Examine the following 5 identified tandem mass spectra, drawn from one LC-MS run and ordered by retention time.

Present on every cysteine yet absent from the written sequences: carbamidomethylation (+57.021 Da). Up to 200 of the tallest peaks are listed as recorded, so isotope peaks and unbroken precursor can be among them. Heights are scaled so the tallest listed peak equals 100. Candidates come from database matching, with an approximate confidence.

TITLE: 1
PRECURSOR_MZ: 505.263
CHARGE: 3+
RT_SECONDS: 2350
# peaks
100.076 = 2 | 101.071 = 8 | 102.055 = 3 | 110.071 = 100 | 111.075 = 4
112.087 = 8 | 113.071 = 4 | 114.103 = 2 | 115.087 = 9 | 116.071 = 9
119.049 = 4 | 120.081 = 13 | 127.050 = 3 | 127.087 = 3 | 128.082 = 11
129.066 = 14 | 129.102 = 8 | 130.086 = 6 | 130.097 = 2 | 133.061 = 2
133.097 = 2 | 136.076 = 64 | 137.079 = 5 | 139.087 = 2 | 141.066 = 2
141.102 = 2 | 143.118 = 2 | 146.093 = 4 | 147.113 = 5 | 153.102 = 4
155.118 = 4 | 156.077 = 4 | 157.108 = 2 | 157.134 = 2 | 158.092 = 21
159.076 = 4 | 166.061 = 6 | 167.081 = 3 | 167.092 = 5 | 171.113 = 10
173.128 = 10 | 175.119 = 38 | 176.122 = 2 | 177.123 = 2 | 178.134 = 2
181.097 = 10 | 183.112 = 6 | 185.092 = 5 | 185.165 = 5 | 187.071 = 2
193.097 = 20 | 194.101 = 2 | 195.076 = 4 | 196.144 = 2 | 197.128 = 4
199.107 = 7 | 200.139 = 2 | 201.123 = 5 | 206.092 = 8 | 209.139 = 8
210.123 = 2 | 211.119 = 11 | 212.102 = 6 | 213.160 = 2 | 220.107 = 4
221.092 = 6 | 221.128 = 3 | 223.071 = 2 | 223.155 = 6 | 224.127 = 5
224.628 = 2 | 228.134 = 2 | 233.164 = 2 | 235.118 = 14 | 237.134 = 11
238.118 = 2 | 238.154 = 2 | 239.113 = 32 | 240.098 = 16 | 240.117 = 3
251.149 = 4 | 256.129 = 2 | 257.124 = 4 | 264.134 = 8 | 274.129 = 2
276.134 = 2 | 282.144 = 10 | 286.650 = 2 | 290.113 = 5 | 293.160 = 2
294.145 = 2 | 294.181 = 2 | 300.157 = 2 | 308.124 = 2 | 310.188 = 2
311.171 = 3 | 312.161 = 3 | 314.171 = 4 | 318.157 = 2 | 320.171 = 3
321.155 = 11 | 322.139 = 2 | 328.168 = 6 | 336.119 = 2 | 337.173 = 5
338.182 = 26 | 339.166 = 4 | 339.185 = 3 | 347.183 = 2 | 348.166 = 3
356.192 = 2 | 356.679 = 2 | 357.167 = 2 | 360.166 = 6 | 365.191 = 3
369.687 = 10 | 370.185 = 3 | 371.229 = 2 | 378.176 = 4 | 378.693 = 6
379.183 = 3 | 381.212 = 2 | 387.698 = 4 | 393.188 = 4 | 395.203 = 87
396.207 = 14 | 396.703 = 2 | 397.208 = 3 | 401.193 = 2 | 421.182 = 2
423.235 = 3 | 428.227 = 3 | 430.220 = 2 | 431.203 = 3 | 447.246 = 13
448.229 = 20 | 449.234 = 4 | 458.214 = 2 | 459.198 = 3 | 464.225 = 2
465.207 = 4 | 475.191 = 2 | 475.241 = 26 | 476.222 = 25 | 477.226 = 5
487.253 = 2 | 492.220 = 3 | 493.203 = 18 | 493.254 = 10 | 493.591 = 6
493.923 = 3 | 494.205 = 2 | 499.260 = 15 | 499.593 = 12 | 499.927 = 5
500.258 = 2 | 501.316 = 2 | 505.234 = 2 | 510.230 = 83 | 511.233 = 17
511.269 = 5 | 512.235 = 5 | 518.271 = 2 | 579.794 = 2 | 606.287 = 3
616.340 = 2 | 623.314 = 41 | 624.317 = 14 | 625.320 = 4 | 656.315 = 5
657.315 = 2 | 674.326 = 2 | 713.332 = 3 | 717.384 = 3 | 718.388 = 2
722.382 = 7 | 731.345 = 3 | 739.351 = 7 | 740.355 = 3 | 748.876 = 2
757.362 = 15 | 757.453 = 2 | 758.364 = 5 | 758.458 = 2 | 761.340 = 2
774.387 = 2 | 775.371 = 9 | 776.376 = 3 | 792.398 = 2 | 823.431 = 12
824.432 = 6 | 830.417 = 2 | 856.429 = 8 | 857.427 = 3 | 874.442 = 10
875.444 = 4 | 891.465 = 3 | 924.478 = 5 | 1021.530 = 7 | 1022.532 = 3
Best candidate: QQVHPTTVIN[Deamidated]GYR (very strong)
Marked peaks: 101.071 [a1], 110.071 [immonium H], 111.075 [immonium H iso1], 112.087 [immonium R-NH3], 136.076 [immonium Y], 137.079 [immonium Y iso1], 157.108 [y1-H2O], 158.092 [y1-NH3], 171.113 [int PT-CO], 173.128 [int TV-CO], 175.119 [y1], 176.122 [y1 iso1], 181.097 [int PT-H2O], 183.112 [int TV-H2O], 185.165 [int VI-CO], 193.097 [int GY-CO], 194.101 [int GY-CO iso1], 199.107 [int PT], 200.139 [int QV-CO], 201.123 [int TV], 209.139 [int VH-CO], 213.160 [int VI], 221.092 [int GY], 228.134 [int QV], 235.118 [int HP], 237.134 [int VH], 239.113 [b2-H2O], 240.098 [b2-NH3], 240.117 [b2-H2O iso1], 257.124 [b2], 282.144 [int PTT-H2O], 286.650 [b5-H2O++], 300.157 [int PTT], 312.161 [y5++], 320.171 [y2-H2O], 321.155 [y2-NH3], 336.119 [int N[Deamidated]GY], 337.173 [b6-H2O++], 338.182 [y2], 339.166 [b3-NH3], 339.185 [y2 iso1], 356.192 [b3], 365.191 [int QVH], 378.176 [y3-NH3], 387.698 [b7-H2O++], 395.203 [y3], 396.207 [y3 iso1], 396.703 [b7++], 397.208 [y3 iso2], 475.241 [b4-H2O], 476.222 [b4-NH3], 477.226 [b4-NH3 iso1], 492.220 [y4-H2O], 493.203 [y4-NH3], 493.254 [b4], 499.260 [precursor-H2O+++], 499.593 [precursor-H2O+++ iso1], 499.927 [precursor-H2O+++ iso2], 500.258 [precursor-H2O+++ iso3], 510.230 [y4], 511.233 [y4 iso1], 511.269 [y9++], 512.235 [y4 iso2], 579.794 [y10++], 606.287 [y5-NH3], 623.314 [y5], 624.317 [y5 iso1], 625.320 [y5 iso2], 674.326 [b6-NH3], 722.382 [y6], 774.387 [b7-H2O], 775.371 [b7-NH3], 776.376 [b7-NH3 iso1], 792.398 [b7], 823.431 [y7], 824.432 [y7 iso1], 874.442 [b8-NH3], 875.444 [b8-NH3 iso1], 891.465 [b8], 924.478 [y8], 1021.530 [y9], 1022.532 [y9 iso1]

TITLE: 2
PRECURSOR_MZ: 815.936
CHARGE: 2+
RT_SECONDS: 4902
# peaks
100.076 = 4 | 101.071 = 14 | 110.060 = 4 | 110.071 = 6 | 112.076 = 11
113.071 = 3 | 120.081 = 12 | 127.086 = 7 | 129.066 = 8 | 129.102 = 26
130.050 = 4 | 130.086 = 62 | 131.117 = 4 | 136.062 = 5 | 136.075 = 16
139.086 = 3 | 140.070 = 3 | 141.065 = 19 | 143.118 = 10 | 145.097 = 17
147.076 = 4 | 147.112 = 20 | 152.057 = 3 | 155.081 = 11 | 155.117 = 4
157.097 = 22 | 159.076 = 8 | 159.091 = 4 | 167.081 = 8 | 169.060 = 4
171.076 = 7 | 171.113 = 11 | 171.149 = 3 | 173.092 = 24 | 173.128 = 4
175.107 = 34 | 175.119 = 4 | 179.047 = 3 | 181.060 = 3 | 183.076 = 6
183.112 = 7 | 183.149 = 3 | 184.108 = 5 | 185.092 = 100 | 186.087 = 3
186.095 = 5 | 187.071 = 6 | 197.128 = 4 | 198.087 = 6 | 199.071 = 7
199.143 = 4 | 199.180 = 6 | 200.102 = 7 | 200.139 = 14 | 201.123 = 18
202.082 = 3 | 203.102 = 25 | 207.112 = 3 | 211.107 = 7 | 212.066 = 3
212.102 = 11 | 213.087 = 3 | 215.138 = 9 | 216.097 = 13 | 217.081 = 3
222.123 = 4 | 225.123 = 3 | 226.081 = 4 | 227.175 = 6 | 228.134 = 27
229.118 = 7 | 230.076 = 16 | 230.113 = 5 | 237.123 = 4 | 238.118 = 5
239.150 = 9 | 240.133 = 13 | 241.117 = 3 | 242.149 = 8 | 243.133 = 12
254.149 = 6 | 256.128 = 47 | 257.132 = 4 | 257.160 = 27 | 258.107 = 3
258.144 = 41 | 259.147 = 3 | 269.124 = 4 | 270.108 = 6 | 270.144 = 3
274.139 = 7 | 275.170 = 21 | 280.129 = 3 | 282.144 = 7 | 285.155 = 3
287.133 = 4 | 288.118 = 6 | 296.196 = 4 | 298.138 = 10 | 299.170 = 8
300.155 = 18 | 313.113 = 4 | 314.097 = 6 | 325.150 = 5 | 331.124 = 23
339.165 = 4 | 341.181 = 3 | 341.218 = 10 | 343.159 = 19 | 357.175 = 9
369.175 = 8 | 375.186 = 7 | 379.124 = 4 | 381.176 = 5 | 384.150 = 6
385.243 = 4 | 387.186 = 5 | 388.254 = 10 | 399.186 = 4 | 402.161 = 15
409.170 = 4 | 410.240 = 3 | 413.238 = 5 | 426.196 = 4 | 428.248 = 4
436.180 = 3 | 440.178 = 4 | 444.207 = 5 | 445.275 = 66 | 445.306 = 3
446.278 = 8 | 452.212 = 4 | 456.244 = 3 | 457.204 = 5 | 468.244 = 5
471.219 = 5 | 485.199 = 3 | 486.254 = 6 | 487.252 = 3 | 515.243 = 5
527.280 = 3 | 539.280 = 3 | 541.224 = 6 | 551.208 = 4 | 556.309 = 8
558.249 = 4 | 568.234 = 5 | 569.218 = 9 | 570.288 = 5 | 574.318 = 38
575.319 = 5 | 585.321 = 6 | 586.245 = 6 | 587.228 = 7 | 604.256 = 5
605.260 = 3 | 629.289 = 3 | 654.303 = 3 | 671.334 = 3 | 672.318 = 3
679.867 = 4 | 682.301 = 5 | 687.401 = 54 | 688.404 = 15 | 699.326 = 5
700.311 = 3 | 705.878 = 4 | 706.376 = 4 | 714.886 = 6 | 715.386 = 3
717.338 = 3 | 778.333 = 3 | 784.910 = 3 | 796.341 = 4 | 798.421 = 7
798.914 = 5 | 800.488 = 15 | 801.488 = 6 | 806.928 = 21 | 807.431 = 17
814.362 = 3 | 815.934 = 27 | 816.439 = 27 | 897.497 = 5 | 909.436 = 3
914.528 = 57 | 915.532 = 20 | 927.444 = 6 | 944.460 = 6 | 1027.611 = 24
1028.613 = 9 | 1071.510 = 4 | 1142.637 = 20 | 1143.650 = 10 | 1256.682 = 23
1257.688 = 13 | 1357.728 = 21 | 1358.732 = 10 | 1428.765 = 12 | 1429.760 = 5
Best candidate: TTATNDINILEGLQK (very strong)
Marked peaks: 101.071 [immonium Q], 129.102 [y1-H2O], 130.086 [y1-NH3], 143.118 [int GL-CO], 145.097 [int TA-CO], 147.112 [y1], 155.081 [int TA-H2O], 159.076 [int EG-CO], 169.060 [int EG-H2O], 171.113 [int GL], 173.092 [int TA], 175.107 [a2], 185.092 [b2-H2O], 186.095 [b2-H2O iso1], 187.071 [int EG], 198.087 [int TN-H2O], 199.180 [int IL-CO], 200.139 [int IN-CO], 201.123 [int DI-CO], 202.082 [int ND-CO], 203.102 [b2], 215.138 [int LE-CO], 216.097 [int TN], 225.123 [int LE-H2O], 227.175 [int IL], 228.134 [int IN], 229.118 [int DI], 230.076 [int ND], 242.149 [int LQ], 243.133 [int LE], 256.128 [b3-H2O], 257.132 [b3-H2O iso1], 257.160 [y2-H2O], 258.144 [y2-NH3], 259.147 [y2-NH3 iso1], 269.124 [int ATN-H2O], 274.139 [b3], 275.170 [y2], 282.144 [int LEG-H2O], 287.133 [int ATN], 299.170 [int GLQ], 300.155 [int LEG], 313.113 [int TND-H2O], 331.124 [int TND], 341.218 [int INI], 343.159 [int NDI], 357.175 [b4-H2O], 375.186 [b4], 388.254 [y3], 402.161 [int ATND], 413.238 [int ILEG], 428.248 [y4-NH3], 444.207 [int TNDI], 445.275 [y4], 446.278 [y4 iso1], 456.244 [int DINI], 457.204 [int NDIN], 471.219 [b5-H2O], 556.309 [y5-H2O], 574.318 [y5], 575.319 [y5 iso1], 586.245 [b6-H2O], 587.228 [b6-NH3], 604.256 [b6], 605.260 [b6 iso1], 687.401 [y6], 688.404 [y6 iso1], 699.326 [b7-H2O], 700.311 [b7-NH3], 705.878 [y13-H2O++], 706.376 [y13-H2O++ iso1], 714.886 [y13++], 715.386 [y13++ iso1], 717.338 [b7], 800.488 [y7], 801.488 [y7 iso1], 806.928 [precursor-H2O++], 807.431 [precursor-H2O++ iso1], 815.934 [precursor++], 816.439 [precursor++ iso1], 897.497 [y8-NH3], 914.528 [y8], 915.532 [y8 iso1], 927.444 [b9-NH3], 944.460 [b9], 1027.611 [y9], 1028.613 [y9 iso1], 1142.637 [y10], 1256.682 [y11], 1257.688 [y11 iso1], 1357.728 [y12], 1358.732 [y12 iso1], 1428.765 [y13], 1429.760 [y13 iso1]

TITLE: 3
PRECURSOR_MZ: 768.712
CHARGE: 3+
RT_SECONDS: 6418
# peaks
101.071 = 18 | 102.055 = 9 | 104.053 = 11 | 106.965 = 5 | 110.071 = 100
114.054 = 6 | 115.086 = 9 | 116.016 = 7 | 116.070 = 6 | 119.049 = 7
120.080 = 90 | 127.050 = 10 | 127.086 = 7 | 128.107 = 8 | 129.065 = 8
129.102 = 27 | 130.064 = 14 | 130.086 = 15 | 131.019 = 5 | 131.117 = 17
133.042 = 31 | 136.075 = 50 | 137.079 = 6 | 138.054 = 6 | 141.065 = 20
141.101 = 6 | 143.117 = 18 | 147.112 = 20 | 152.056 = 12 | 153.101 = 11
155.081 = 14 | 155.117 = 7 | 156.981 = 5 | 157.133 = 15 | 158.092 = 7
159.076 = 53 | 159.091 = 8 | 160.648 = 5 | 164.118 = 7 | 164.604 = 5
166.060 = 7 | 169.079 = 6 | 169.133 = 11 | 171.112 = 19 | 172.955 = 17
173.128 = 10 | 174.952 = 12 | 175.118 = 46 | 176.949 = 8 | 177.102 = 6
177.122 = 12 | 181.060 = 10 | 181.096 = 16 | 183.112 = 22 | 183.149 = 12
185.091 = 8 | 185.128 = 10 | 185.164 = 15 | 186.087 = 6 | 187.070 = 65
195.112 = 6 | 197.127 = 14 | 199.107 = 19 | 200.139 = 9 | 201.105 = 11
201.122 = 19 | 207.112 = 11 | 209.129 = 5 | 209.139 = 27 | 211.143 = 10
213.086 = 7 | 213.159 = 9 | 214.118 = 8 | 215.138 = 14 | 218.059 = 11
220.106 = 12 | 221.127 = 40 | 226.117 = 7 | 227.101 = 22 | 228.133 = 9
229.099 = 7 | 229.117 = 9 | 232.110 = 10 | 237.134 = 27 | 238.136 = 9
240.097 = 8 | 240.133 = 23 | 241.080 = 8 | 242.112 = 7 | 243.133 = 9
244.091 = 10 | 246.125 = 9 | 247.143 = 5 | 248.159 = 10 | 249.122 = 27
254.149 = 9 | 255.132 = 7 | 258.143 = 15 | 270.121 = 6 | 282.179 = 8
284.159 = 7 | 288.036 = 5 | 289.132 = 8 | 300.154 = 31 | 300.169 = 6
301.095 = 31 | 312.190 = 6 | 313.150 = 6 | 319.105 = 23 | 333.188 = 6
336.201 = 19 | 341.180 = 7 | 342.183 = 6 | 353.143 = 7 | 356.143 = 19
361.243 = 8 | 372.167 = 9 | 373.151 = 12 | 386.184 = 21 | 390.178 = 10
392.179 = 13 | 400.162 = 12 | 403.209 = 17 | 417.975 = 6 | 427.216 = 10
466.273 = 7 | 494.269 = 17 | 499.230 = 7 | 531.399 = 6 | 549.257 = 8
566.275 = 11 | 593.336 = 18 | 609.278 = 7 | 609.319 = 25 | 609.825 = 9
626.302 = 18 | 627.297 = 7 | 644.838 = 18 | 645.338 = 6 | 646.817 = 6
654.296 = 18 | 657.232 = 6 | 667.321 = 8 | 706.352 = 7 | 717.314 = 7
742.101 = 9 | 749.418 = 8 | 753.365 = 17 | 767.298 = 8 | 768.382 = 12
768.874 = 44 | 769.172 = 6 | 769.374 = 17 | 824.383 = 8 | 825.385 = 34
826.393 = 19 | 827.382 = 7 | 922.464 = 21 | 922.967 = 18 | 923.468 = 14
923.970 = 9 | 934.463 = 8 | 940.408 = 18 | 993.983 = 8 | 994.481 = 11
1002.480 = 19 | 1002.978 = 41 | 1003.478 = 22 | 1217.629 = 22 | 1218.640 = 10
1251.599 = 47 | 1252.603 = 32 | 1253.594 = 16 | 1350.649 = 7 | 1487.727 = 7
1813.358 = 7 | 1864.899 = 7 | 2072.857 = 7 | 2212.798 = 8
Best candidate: DALCGTVVHVPTLDGTTYPMR as its M+1 isotope (strong)
Marked peaks: 104.053 [immonium M], 110.071 [immonium H], 133.042 [immonium C(cam)], 136.075 [immonium Y], 137.079 [immonium Y iso1], 158.092 [y1-NH3], 159.076 [a2], 175.118 [y1], 187.070 [b2], 240.133 [int GTV-H2O], 258.143 [int GTV], 289.132 [y2-NH3], 300.154 [b3], 301.095 [int CGT-H2O], 312.190 [int PTL], 319.105 [int CGT], 336.201 [int VVH], 386.184 [y3-NH3], 403.209 [y3], 427.216 [int PTLD], 566.275 [y4], 626.302 [y11++], 667.321 [y5], 706.352 [y19+++], 717.314 [b7], 825.385 [y7], 826.393 [y7 iso1], 922.464 [y17++], 922.967 [y17++ iso1], 923.468 [y17++ iso2], 923.970 [y17++ iso3], 940.408 [y8], 1002.480 [y18++], 1002.978 [y18++ iso1], 1003.478 [y18++ iso2], 1251.599 [y11], 1252.603 [y11 iso1], 1350.649 [y12], 1487.727 [y13]

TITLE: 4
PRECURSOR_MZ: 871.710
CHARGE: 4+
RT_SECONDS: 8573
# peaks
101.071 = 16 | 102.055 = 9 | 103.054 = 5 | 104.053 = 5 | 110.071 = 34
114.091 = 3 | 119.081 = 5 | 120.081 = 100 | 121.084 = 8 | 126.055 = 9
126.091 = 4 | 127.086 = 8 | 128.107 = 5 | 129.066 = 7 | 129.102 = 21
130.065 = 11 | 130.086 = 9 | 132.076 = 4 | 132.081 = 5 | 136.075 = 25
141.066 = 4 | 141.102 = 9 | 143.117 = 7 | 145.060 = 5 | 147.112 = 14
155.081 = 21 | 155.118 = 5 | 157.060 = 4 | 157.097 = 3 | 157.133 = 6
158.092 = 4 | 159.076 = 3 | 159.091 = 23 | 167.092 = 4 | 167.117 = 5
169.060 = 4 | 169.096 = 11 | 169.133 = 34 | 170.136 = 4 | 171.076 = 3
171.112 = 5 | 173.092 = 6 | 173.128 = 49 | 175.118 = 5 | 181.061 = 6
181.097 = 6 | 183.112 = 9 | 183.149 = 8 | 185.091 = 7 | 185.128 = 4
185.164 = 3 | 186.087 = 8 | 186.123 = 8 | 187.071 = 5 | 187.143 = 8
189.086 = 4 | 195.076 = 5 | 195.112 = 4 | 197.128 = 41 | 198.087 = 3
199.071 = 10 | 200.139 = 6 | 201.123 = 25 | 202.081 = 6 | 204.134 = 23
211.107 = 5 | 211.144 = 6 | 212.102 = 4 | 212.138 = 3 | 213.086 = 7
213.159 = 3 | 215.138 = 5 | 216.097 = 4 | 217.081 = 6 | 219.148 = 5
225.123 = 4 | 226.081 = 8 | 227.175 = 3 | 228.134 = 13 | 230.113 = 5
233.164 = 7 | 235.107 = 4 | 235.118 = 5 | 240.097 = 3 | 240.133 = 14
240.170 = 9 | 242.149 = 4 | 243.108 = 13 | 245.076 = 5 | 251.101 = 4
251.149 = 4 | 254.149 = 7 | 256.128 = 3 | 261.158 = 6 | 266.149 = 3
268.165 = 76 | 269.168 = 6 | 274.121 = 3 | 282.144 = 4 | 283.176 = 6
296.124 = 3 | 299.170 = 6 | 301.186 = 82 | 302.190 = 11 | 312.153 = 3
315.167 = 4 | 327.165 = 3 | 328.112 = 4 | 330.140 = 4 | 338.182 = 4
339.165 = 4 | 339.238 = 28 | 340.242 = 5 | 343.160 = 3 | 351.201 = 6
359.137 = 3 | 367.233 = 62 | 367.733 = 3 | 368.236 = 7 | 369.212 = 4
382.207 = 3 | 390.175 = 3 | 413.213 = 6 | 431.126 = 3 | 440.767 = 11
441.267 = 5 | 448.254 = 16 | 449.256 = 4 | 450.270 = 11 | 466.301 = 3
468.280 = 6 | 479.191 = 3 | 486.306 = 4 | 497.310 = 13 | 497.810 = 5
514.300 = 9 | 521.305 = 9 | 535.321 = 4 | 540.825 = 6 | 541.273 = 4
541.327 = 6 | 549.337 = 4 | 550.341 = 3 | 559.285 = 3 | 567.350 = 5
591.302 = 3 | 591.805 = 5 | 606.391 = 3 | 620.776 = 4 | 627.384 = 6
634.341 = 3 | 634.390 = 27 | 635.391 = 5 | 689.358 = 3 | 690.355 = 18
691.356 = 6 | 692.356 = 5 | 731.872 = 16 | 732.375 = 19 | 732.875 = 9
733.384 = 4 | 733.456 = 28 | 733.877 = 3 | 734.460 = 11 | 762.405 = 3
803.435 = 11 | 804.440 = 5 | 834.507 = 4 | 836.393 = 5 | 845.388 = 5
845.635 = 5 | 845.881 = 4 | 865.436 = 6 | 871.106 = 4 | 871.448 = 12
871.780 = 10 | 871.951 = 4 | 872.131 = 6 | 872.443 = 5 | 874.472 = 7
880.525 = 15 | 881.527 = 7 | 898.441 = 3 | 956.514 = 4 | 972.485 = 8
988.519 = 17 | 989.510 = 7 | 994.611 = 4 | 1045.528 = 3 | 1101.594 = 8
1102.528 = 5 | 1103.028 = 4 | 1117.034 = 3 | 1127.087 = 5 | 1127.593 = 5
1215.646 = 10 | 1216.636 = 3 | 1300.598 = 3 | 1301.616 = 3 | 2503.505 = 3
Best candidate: TVPVAVPGIVFLSGGQSEEDATLNLNAINQFPGK as its M+1 isotope (strong)
Marked peaks: 101.071 [immonium Q], 102.055 [immonium E], 120.081 [immonium F], 121.084 [immonium F iso1], 129.102 [y1-H2O], 130.086 [y1-NH3], 147.112 [y1], 173.128 [a2], 183.112 [b2-H2O], 186.123 [y2-H2O], 201.123 [b2], 202.081 [int SGG], 204.134 [y2], 243.108 [int GGQ], 254.149 [int VPG], 268.165 [int PVA], 269.168 [int PVA iso1], 283.176 [y3-H2O], 299.170 [int LNA], 301.186 [y3], 302.190 [y3 iso1], 315.167 [int LSGG], 330.140 [int SGGQ], 367.233 [int VPVA], 368.236 [int VPVA iso1], 390.175 [int NQF], 413.213 [int NLNA], 448.254 [y4], 449.256 [y4 iso1], 450.270 [b5-H2O], 468.280 [b5], 514.300 [int PGIVF], 521.305 [int PVAVPG], 549.337 [b6-H2O], 550.341 [b6-H2O iso1], 559.285 [y5-NH3], 567.350 [b6], 627.384 [int PGIVFL], 690.355 [y6], 691.356 [y6 iso1], 692.356 [y6 iso2], 803.435 [y7], 804.440 [y7 iso1], 834.507 [b9], 874.472 [y8], 988.519 [y9], 1101.594 [y10], 1215.646 [y11]

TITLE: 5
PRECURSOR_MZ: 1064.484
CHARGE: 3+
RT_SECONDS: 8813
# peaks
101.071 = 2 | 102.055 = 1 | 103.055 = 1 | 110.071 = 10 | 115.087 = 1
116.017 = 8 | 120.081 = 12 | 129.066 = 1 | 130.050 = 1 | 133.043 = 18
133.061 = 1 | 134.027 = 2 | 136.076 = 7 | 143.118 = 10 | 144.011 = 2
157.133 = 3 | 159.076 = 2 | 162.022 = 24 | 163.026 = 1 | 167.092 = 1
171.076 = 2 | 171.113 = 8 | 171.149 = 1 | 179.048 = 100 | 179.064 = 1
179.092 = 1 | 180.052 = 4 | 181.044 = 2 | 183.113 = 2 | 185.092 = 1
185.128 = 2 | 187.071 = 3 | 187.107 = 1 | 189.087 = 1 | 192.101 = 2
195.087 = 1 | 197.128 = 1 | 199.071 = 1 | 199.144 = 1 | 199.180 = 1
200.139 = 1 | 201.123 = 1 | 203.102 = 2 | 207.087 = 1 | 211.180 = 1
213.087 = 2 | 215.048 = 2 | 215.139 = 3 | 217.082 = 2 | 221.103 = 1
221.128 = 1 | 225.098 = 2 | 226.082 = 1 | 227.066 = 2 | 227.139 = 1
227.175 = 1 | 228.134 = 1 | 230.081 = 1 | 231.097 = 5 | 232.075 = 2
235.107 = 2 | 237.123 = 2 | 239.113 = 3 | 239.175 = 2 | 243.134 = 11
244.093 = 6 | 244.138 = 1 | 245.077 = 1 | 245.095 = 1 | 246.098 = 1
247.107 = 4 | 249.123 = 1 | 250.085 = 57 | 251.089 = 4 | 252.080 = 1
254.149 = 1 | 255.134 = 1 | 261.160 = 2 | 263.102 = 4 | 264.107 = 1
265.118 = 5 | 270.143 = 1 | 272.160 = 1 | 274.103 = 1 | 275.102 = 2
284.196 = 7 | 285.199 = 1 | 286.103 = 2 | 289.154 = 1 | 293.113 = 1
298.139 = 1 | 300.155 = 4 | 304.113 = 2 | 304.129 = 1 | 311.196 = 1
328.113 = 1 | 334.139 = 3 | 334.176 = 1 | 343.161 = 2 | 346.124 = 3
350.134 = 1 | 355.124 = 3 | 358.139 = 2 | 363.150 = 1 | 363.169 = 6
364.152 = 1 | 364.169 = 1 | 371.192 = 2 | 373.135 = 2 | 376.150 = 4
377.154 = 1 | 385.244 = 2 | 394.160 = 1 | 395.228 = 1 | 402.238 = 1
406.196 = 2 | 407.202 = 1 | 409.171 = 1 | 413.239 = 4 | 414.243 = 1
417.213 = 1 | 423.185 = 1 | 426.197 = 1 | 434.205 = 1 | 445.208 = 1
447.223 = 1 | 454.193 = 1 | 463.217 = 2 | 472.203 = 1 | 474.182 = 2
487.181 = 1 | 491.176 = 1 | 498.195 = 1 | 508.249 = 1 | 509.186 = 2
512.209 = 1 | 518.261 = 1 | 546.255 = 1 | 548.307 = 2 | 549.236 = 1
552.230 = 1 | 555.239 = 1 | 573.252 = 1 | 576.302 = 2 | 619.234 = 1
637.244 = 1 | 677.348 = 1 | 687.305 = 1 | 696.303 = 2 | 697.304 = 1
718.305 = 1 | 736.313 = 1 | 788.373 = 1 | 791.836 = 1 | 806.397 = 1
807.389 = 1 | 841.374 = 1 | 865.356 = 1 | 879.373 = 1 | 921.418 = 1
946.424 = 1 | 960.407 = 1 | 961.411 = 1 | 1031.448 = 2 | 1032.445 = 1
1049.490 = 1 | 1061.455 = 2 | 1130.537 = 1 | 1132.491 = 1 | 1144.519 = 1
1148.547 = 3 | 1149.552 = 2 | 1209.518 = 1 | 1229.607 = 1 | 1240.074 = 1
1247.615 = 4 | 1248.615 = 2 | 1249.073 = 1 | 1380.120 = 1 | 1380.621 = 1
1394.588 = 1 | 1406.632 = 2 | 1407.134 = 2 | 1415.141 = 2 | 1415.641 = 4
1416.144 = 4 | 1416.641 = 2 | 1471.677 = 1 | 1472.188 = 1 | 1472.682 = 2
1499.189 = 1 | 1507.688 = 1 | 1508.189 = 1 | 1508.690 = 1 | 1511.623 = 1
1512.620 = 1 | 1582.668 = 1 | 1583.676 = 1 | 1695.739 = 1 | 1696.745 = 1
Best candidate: GILEYTEDQVVSTDFTGDTHSSIFDALAC (strong)
Marked peaks: 101.071 [immonium Q], 102.055 [immonium E], 110.071 [immonium H], 120.081 [immonium F], 133.043 [immonium C(cam)], 136.076 [immonium Y], 143.118 [a2], 157.133 [int AL-CO], 159.076 [int TG], 171.076 [int ST-H2O], 171.113 [b2], 171.149 [int VV-CO], 179.048 [y1], 180.052 [y1 iso1], 183.113 [int SI-H2O], 185.128 [int AL], 187.071 [int DA], 187.107 [int VS], 189.087 [int ST], 199.071 [int TD-H2O], 199.144 [int VV], 199.180 [int IL-CO], 200.139 [int QV-CO], 201.123 [int SI], 203.102 [int TE-CO], 207.087 [int HS-H2O], 213.087 [int TE-H2O], 215.139 [int LE-CO], 217.082 [int TD], 221.103 [int TH-H2O], 221.128 [int FT-CO], 225.098 [int HS], 227.066 [int ED-H2O], 227.175 [int IL], 228.134 [int QV], 231.097 [int TE], 232.075 [y2-H2O], 235.107 [int DF-CO], 237.123 [int YT-CO], 239.113 [int TH], 243.134 [int LE], 244.093 [int DQ], 244.138 [int LE iso1], 245.077 [int ED], 245.095 [int DQ iso1], 247.107 [int YT-H2O], 249.123 [int FT], 250.085 [y2], 251.089 [y2 iso1], 261.160 [int IF], 263.102 [int DF], 264.107 [int DF iso1], 265.118 [int YT], 274.103 [int TGD], 275.102 [int EY-H2O], 284.196 [b3], 285.199 [b3 iso1], 286.103 [int STD-H2O], 293.113 [int EY], 300.155 [int DAL], 304.113 [int STD], 328.113 [int TED-H2O], 334.139 [int FDA], 343.161 [int DQV], 346.124 [int TED], 355.124 [int EDQ-H2O], 363.169 [y3], 364.152 [int TDF], 364.169 [y3 iso1], 371.192 [int DALA], 373.135 [int EDQ], 376.150 [int EYT-H2O], 377.154 [int EYT-H2O iso1], 385.244 [a4], 394.160 [int EYT], 395.228 [b4-H2O], 406.196 [int LEY], 407.202 [int LEY iso1], 413.239 [b4], 414.243 [b4 iso1], 434.205 [y4], 447.223 [int IFDA], 463.217 [int SIFD], 472.203 [int EDQV], 474.182 [int TEDQ], 509.186 [int YTED], 548.307 [a5], 549.236 [y5], 576.302 [b5], 677.348 [b6], 696.303 [y6], 697.304 [y6 iso1], 806.397 [b7], 921.418 [b8], 1130.537 [b10-H2O], 1148.547 [b10], 1149.552 [b10 iso1], 1229.607 [b11-H2O], 1247.615 [b11], 1248.615 [b11 iso1], 1406.632 [b26-NH3++], 1407.134 [b26-NH3++ iso1], 1415.141 [b26++], 1415.641 [b26++ iso1], 1416.144 [b26++ iso2], 1416.641 [b26++ iso3], 1471.677 [b27++], 1472.188 [b27++ iso1], 1472.682 [b27++ iso2]

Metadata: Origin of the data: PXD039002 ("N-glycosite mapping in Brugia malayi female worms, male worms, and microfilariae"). The origin of the sample is Brugia malayi. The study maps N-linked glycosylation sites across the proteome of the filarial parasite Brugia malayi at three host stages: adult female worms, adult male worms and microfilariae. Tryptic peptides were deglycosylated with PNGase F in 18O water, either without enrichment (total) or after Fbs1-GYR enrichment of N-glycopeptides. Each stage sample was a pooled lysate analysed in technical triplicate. Sample details: material: microfilariae; time: microfilariae; treatment: PNGase F deglycosylation in 18O water; extract: total tryptic peptides (no enrichment). Digestion of the proteins employed trypsin. Spectra were recorded on Q Exactive using HCD fragmentation.